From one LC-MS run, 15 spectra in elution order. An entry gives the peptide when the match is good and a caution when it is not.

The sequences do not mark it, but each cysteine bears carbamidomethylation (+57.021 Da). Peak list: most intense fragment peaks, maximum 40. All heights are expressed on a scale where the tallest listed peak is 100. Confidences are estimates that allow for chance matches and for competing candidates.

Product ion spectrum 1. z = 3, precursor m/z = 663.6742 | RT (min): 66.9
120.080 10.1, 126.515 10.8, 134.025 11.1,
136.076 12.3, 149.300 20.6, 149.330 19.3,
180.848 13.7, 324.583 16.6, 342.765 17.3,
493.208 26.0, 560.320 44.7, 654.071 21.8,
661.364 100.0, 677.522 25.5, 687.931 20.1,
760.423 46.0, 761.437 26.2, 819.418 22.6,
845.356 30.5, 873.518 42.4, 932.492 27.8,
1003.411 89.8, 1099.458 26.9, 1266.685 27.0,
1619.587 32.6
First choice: NPM[Oxidation]DGSQVTGIIVTGTINR
Match confidence: 90%
Marked peaks: 661.364 is y6, 1003.411 is b10, 760.423 is y7, 560.320 is y5, 873.518 is y8, 845.356 is b8, 1099.458 is b11-NH3

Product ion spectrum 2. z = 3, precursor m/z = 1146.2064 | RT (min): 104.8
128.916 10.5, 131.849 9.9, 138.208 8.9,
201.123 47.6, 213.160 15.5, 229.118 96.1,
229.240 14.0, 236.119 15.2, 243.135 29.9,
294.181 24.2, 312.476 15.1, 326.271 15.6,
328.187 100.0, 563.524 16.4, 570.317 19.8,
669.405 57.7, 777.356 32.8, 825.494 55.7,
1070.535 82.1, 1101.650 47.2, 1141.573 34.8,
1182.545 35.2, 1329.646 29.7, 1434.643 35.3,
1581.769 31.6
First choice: DIVLELEDM[Oxidation]GFDIEASHHEVAPGQHEIDFK
Match confidence: 60%
Marked peaks: 328.187 is b3, 229.118 is b2, 1070.535 is y9, 201.123 is a2, 1141.573 is y10, 243.135 is int. LE, 294.181 is y2, 570.317 is b5, 213.160 is int. IV

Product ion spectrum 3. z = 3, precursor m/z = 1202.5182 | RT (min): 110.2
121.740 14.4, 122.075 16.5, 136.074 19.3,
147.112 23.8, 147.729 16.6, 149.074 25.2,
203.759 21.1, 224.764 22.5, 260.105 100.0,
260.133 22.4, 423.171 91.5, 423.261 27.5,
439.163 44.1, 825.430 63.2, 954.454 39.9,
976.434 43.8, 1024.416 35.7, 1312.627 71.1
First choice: MQYLYADGDNHVFM[Oxidation]DNESFEQTELSSDYLK
Match confidence: 60%
Marked peaks: 260.105 is b2, 423.171 is b3, 1312.627 is y11, 825.430 is y7, 423.261 is y3, 147.112 is y1, 136.074 is imm. Y

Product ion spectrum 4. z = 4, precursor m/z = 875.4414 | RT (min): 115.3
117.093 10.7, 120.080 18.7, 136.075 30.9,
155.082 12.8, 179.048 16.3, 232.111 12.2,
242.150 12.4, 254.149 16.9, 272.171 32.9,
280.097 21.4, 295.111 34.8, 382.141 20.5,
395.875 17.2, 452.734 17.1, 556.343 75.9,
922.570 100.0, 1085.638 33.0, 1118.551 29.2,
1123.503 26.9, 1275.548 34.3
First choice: M[Oxidation]FSPSPAHFGAEPNSNTNVIDLAYPGVLPVVNK
Match confidence: 60%
Marked peaks: 922.570 is y9, 556.343 is y5, 295.111 is b2, 1275.548 is b12, 1085.638 is y10, 136.075 is imm. Y, 382.141 is b3, 120.080 is imm. F, 254.149 is int. PGV, 155.082 is int. PG

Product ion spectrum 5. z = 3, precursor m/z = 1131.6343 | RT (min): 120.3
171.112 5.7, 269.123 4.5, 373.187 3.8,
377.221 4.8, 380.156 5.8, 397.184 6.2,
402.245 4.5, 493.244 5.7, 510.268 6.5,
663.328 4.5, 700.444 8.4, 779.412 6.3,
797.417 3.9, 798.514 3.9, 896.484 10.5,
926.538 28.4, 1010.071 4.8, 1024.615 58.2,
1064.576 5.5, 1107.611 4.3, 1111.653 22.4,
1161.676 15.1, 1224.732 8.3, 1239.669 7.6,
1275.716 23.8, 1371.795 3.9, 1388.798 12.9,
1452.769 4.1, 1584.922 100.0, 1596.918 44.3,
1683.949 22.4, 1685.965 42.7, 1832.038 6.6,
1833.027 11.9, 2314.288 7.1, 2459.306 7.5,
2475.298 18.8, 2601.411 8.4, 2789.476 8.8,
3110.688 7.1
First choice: GLLPGNGAITSVVSVSTGVSPQFIGKPEPIIMVK
Match confidence: 90%
Marked peaks: 1596.918 is y14, 926.538 is y8, 1683.949 is y15, 1111.653 is y10, 700.444 is y6, 1224.732 is y11, 510.268 is int. PGNGAI, 397.184 is int. PGNGA, 171.112 is b2, 377.221 is y3, 269.123 is int. PGN, 1107.611 is y21++, 1371.795 is y12, 373.187 is int. PQF
Likely co-fragmented peptide: GATCTISNIGSAGGQWFTPVINHPEVAILGIGR (3+), giving 402.245 is y4, 798.514 is y8, 1024.615 is y10, 1161.676 is y11, 1275.716 is y12, 1388.798 is y13, 1584.922 is y15, 1685.965 is y16, 1833.027 is y17

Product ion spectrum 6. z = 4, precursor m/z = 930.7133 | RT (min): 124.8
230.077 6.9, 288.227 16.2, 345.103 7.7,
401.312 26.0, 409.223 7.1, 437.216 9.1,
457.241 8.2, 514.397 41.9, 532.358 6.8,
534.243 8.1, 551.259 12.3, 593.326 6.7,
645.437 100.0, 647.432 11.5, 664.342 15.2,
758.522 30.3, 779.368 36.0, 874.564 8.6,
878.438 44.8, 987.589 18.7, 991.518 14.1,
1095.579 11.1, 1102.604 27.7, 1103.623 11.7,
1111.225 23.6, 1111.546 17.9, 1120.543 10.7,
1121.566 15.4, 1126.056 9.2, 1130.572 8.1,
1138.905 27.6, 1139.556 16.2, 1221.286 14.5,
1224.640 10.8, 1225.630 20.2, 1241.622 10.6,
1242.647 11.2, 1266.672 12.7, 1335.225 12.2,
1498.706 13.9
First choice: [Gln->pyro-Glu]-QVFVIPGNEAMTPIAEVHTEISESDHQAILDFAK
Match confidence: 60%
Marked peaks: 1225.630 is y22++, 1111.546 is y20-H2O++, 1121.566 is y31+++, 1498.706 is y27++, 1120.543 is y20++, 457.241 is b4, 1130.572 is b21++, 593.326 is y5

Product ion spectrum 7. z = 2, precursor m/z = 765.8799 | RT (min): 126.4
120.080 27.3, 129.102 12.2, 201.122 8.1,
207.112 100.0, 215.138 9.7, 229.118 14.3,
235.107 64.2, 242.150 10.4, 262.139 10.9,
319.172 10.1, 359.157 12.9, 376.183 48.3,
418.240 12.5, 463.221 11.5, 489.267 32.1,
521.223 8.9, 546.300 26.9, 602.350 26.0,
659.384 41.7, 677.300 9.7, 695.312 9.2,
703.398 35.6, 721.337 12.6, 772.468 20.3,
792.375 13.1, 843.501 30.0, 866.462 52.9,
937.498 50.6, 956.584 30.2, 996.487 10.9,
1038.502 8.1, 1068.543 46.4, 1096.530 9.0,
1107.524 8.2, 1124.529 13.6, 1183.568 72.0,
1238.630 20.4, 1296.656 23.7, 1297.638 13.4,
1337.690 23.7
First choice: SFIDMAYTLLNDK
Match confidence: 99%
Marked peaks: 207.112 is a2, 1183.568 is y10, 235.107 is b2, 866.462 is y7, 937.498 is y8, 376.183 is y3, 1068.543 is y9, 703.398 is y6, 489.267 is y4, 120.080 is imm. F, 602.350 is y5, 1296.656 is y11, 229.118 is int. ID, 359.157 is y3-NH3, 129.102 is y1-H2O, 463.221 is b4, 262.139 is y2, 215.138 is int. TL, 201.122 is int. ID-CO

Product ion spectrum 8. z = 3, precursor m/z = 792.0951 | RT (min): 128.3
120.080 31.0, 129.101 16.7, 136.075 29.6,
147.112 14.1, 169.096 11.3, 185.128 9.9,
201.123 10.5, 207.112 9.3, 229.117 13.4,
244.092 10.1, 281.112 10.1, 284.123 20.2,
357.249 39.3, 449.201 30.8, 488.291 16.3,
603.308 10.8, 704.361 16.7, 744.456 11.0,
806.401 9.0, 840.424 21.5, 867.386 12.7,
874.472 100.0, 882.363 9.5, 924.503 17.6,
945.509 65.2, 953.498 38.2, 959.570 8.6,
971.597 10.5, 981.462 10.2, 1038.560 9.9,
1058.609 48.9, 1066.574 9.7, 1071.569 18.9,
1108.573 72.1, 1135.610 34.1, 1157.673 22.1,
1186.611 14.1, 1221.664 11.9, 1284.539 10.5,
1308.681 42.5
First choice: DNKPGITNLISIYAGLTDMPIK
Match confidence: 99%
Marked peaks: 874.472 is y8, 1108.573 is y10, 945.509 is y9, 1308.681 is y12, 357.249 is y3, 953.498 is b9, 1135.610 is b11-H2O, 136.075 is imm. Y, 840.424 is b8, 704.361 is y6, 129.101 is y1-H2O, 488.291 is y4, 147.112 is y1, 1221.664 is y11, 603.308 is y5, 201.123 is int. IS, 1066.574 is b10

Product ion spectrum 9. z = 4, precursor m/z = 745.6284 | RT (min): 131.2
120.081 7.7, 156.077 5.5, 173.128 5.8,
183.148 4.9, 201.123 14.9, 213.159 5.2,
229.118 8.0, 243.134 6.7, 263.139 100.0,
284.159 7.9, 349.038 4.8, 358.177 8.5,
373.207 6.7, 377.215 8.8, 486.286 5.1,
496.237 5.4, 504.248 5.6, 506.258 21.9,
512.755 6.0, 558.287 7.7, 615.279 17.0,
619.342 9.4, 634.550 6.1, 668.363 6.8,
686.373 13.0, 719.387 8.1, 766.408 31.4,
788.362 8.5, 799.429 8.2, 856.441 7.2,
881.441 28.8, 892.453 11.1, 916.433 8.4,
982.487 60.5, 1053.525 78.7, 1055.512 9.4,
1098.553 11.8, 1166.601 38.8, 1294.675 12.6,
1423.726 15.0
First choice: VTTAIEAIVDDAPIM[Oxidation]EQIATDFLETTR
Match confidence: 99%
Marked peaks: 1053.525 is y9, 982.487 is y8, 1166.601 is y10, 766.408 is y6, 881.441 is y7, 506.258 is y4, 615.279 is int. PIM[Oxidation]EQ, 1423.726 is y12, 201.123 is b2, 686.373 is b7, 1294.675 is y11, 619.342 is y5, 377.215 is y3, 358.177 is int. PIM[Oxidation], 284.159 is b3-H2O, 120.081 is imm. F, 668.363 is b7-H2O, 373.207 is b4, 243.134 is int. IE, 173.128 is a2, 213.159 is int. IV, 486.286 is b5

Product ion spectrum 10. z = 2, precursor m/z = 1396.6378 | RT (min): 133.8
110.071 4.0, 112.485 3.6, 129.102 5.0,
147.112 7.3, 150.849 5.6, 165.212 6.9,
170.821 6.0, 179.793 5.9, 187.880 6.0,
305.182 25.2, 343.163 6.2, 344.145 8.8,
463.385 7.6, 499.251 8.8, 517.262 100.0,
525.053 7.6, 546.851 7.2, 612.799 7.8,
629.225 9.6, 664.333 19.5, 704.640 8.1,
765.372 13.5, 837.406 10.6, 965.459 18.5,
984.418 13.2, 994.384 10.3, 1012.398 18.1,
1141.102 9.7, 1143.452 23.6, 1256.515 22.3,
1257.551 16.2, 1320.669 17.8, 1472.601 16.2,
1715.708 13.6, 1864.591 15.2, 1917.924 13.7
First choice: EDVMDGVEHMITDIEIEATFPDGTK
Match confidence: 99%
Marked peaks: 517.262 is y5, 305.182 is y3, 1143.452 is b10, 1256.515 is b11, 664.333 is y6, 965.459 is y9, 1012.398 is b9, 1320.669 is y12, 1472.601 is b13, 1917.924 is y17, 765.372 is y7, 994.384 is b9-H2O, 629.225 is b6-H2O, 344.145 is b3, 499.251 is y5-H2O, 147.112 is y1, 129.102 is y1-H2O, 110.071 is imm. H

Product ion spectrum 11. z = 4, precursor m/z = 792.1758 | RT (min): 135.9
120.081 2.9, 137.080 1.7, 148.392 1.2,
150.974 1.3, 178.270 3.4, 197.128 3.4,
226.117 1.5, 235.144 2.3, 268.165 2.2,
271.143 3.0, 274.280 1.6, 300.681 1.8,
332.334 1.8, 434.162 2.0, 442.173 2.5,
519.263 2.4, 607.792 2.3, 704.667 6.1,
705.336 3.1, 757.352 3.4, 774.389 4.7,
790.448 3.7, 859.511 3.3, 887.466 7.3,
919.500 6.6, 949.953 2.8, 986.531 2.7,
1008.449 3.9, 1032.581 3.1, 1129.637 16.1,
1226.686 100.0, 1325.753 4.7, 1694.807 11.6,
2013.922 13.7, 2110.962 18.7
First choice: FGNDIAGVIVEPVAGNMGVVPPIEGFLQGLR
Match confidence: 90%
Marked peaks: 1226.686 is y11, 1129.637 is y10, 887.466 is b9, 919.500 is y8, 1325.753 is y12, 790.448 is y7, 197.128 is int. PV, 757.352 is b8-NH3, 1032.581 is y9, 120.081 is imm. F, 986.531 is b10, 268.165 is int. PVA, 434.162 is b4

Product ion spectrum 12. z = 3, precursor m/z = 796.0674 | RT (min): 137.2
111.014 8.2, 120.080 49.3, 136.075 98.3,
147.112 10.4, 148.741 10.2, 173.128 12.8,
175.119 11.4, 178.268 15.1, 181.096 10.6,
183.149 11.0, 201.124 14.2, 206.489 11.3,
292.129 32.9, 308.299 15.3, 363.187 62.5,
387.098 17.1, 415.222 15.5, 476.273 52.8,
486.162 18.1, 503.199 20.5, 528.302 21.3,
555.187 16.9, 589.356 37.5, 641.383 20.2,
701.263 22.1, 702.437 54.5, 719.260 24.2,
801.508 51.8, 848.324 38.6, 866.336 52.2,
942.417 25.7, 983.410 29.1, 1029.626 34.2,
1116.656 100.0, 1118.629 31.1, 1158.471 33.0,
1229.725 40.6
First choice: QDCVSEFYQLSDLVLLLSEK
Match confidence: 99%
Marked peaks: 1116.656 is y10, 136.075 is imm. Y, 363.187 is y3, 702.437 is y6, 476.273 is y4, 866.336 is b7, 801.508 is y7, 120.080 is imm. F, 1229.725 is y11, 848.324 is b7-H2O, 589.356 is y5, 1029.626 is y9, 292.129 is int. YQ, 719.260 is b6, 701.263 is b6-H2O, 503.199 is b4, 486.162 is b4-NH3, 387.098 is b3-NH3, 201.124 is int. LS, 173.128 is int. LS-CO, 147.112 is y1

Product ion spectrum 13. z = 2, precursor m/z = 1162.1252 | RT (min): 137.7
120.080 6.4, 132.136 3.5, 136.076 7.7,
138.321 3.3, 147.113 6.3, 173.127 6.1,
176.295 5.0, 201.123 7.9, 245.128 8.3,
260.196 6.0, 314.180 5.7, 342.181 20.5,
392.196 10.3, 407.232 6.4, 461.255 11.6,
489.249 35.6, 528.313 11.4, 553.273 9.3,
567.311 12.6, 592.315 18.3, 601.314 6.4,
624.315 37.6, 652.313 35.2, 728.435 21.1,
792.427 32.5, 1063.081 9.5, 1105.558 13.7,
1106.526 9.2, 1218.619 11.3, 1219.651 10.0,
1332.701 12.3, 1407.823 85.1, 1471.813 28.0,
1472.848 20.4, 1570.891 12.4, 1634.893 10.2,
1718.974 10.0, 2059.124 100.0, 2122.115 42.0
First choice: SLPPFFYPLNELISIGQM[Oxidation]IK
Match confidence: 90%
Marked peaks: 2059.124 is y18-CH4SO, 1407.823 is y13-CH4SO, 792.427 is y7, 1471.813 is y13, 592.315 is y5, 1570.891 is y14-CH4SO, 528.313 is y5-CH4SO, 1634.893 is y14, 201.123 is b2, 136.076 is imm. Y, 407.232 is y3, 120.080 is imm. F, 147.113 is y1, 173.127 is a2, 260.196 is y2

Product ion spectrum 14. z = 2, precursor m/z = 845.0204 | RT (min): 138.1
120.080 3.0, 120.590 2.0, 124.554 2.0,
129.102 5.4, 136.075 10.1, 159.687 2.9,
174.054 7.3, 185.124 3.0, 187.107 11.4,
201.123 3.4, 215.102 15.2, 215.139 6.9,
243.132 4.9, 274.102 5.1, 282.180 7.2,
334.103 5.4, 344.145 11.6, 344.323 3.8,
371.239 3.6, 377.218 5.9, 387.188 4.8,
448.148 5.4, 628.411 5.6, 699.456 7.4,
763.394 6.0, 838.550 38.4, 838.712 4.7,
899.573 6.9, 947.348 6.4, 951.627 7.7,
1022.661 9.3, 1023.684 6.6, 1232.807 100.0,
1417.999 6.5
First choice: DVELPLALPLIIGGIR
Match confidence: 90%
Marked peaks: 1232.807 is y12, 838.550 is y8, 215.102 is b2, 344.145 is b3, 187.107 is a2, 1022.661 is y10, 951.627 is y9, 282.180 is int. PLA, 215.139 is int. EL-CO, 628.411 is y6, 243.132 is int. EL

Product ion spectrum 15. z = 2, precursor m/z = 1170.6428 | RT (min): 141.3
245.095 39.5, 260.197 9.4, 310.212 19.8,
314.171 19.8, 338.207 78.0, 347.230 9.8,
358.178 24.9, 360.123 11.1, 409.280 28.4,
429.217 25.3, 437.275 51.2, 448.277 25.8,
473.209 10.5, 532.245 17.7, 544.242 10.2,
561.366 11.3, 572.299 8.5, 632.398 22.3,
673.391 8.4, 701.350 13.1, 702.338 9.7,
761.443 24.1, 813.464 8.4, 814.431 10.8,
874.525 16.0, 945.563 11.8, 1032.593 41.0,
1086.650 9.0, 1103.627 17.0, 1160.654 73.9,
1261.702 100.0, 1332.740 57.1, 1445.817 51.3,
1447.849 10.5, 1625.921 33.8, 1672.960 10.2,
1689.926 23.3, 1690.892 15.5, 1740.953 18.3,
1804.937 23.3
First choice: [Gln->pyro-Glu]-QIIVVDPM[Oxidation]LATGASAIEAITSLK
Match confidence: 99%
Marked peaks: 1261.702 is y13, 338.207 is b3, 1160.654 is y12, 1332.740 is y14, 1445.817 is y15, 437.275 is b4, 1032.593 is y10, 245.095 is int. PM[Oxidation], 1625.921 is y17-CH4SO, 409.280 is a4, 448.277 is y4, 429.217 is int. PM[Oxidation]LA, 358.178 is int. PM[Oxidation]L, 761.443 is y7, 1804.937 is y18, 1689.926 is y17, 632.398 is y6, 310.212 is a3, 314.171 is int. VVD, 1103.627 is y11, 874.525 is y8, 945.563 is y9, 561.366 is y5, 360.123 is int. DPM[Oxidation], 473.209 is int. DPM[Oxidation]L, 347.230 is y3, 260.197 is y2

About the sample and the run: The sample was prepared from Staphylococcus aureus. For digestion, trypsin was used. Acquisition was done on Orbitrap Fusion Lumos.